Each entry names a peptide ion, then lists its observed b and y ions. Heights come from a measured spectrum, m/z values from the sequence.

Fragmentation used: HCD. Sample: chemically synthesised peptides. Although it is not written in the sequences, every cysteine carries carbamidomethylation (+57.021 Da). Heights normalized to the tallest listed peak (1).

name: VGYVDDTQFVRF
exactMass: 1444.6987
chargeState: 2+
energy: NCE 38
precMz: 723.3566
mz: [157.097, 166.086, 320.160, 322.187, 421.256, 568.324, 696.383, 797.430, 912.457, 1027.484, 1126.553, 1289.616, 1346.638]
intensity: [0.17, 0.20, 0.53, 0.24, 0.18, 0.21, 0.18, 0.75, 0.50, 1.00, 0.50, 0.06, 0.20]
ion: ["b2", "y1", "b3", "y2", "y3", "y4", "y5", "y6", "y7", "y8", "y9", "y10", "y11"]

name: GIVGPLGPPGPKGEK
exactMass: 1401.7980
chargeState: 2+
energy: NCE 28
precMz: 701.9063
mz: [147.113, 171.113, 270.181, 276.155, 327.203, 333.177, 405.229, 424.255, 433.740, 490.282, 537.340, 538.809, 558.325, 567.319, 594.361, 615.346, 616.854, 673.396, 691.414, 712.399, 809.452, 845.488, 866.473, 979.557, 1070.636, 1076.610, 1127.657, 1133.631, 1232.700, 1256.700]
intensity: [0.09, 0.24, 0.11, 0.02, 0.14, 0.11, 0.03, 0.09, 0.05, 0.02, 0.10, 0.57, 0.07, 1.00, 0.18, 0.06, 0.83, 0.04, 0.02, 0.10, 0.80, 0.03, 0.61, 0.08, 0.04, 0.37, 0.02, 0.44, 0.09, 0.05]
ion: ["y1", "b2", "b3", "y2", "b4", "y3", "y8^2", "b5", "y9^2", "y10^2", "b6", "y11^2", "y5", "y12^2", "b7", "y6", "y13^2", "y14^2", "b8", "y7", "y8", "b10", "y9", "y10", "b12", "y11", "b13", "y12", "y13", "b14"]

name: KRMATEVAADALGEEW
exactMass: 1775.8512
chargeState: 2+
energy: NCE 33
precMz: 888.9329
mz: [205.097, 285.203, 334.140, 416.244, 444.242, 463.182, 479.761, 487.281, 520.204, 537.274, 572.793, 588.329, 629.335, 633.288, 657.845, 704.325, 717.371, 722.367, 786.888, 816.440, 887.477, 958.514, 1073.541, 1144.578, 1257.662, 1314.683, 1443.726]
intensity: [0.69, 0.09, 0.28, 0.03, 0.22, 0.03, 0.14, 0.09, 0.07, 1.00, 0.55, 0.05, 0.16, 0.09, 0.14, 0.03, 0.45, 0.19, 0.12, 0.33, 0.31, 0.22, 0.76, 0.38, 0.26, 0.12, 0.09]
ion: ["y1", "b2", "y2", "b3", "b8^2", "y3", "b9^2", "b4", "y4", "b10^2", "b11^2", "b5", "b12^2", "y5", "b13^2", "y6", "b6", "b14^2", "b15^2", "b7", "b8", "b9", "b10", "b11", "b12", "b13", "b14"]

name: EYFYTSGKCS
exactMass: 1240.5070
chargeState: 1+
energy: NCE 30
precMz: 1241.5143
mz: [266.081, 293.113, 394.175, 440.182, 451.197, 538.229, 603.245, 639.277, 704.293, 802.340, 1136.472]
intensity: [0.51, 1.00, 0.90, 0.82, 0.56, 0.77, 0.13, 0.74, 0.10, 0.46, 0.26]
ion: ["y2", "b2", "y3", "b3", "y4", "y5", "b4", "y6", "b5", "y7", "b9"]

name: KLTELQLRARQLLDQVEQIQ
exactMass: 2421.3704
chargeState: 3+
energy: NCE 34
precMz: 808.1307
mz: [147.076, 242.186, 260.160, 388.219, 669.404, 725.946, 782.488, 826.503, 840.002, 904.031, 953.565, 1018.087, 1082.116, 1091.103, 1138.658, 1147.645]
intensity: [0.24, 0.05, 0.07, 0.01, 0.02, 0.02, 0.07, 0.01, 0.74, 0.32, 0.23, 1.00, 0.91, 0.13, 0.10, 0.07]
ion: ["y1", "b2", "y2", "y3", "b11^2", "b12^2", "b13^2", "b7", "b14^2", "b15^2", "b16^2", "b17^2", "b18^2", "y18^2", "b19^2", "y19^2"]

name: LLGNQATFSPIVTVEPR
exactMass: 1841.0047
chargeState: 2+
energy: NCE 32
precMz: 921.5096
mz: [175.119, 227.175, 272.172, 284.197, 398.240, 401.214, 455.771, 500.283, 526.298, 597.336, 601.330, 700.399, 813.483, 845.452, 910.536, 932.484, 997.568, 1144.636, 1245.684, 1316.721, 1444.779, 1558.822, 1615.844]
intensity: [0.06, 0.24, 0.89, 0.09, 0.17, 0.17, 0.01, 0.10, 0.10, 0.07, 0.49, 0.19, 0.04, 0.02, 1.00, 0.01, 0.84, 0.65, 0.85, 0.60, 0.10, 0.02, 0.07]
ion: ["y1", "b2", "y2", "b3", "b4", "y3", "y8^2", "y4", "b5", "b6", "y5", "y6", "y7", "b8", "y8", "b9", "y9", "y10", "y11", "y12", "y13", "y14", "y15"]

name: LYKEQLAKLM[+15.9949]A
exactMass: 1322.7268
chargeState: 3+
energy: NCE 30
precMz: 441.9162
mz: [237.090, 277.155, 331.679, 350.174, 405.250, 478.269, 487.787, 524.297, 534.292, 549.307, 605.829, 662.391, 775.435, 790.449, 846.472, 919.492, 974.567]
intensity: [0.28, 0.09, 0.02, 0.24, 0.02, 0.35, 0.06, 0.82, 0.07, 0.64, 1.00, 0.33, 0.03, 0.15, 0.02, 0.40, 0.06]
ion: ["y2", "b2", "b5^2", "y3", "b3", "y4", "b8^2", "y9^2", "b4", "y5", "y10^2", "y6", "b6", "y7", "b7", "y8", "b8"]

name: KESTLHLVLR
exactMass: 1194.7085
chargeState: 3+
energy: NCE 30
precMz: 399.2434
mz: [175.119, 250.681, 258.145, 288.203, 319.211, 348.687, 375.753, 387.271, 405.229, 426.277, 446.225, 469.793, 500.355, 534.314, 559.309, 637.414, 696.367, 750.498, 851.546, 938.578]
intensity: [0.35, 0.01, 0.04, 0.17, 0.53, 0.12, 0.11, 0.60, 0.02, 0.08, 0.02, 0.32, 1.00, 0.31, 0.13, 0.41, 0.06, 0.08, 0.04, 0.01]
ion: ["y1", "y4^2", "b2", "y2", "y5^2", "b6^2", "y6^2", "y3", "b7^2", "y7^2", "b4", "y8^2", "y4", "y9^2", "b5", "y5", "b6", "y6", "y7", "y8"]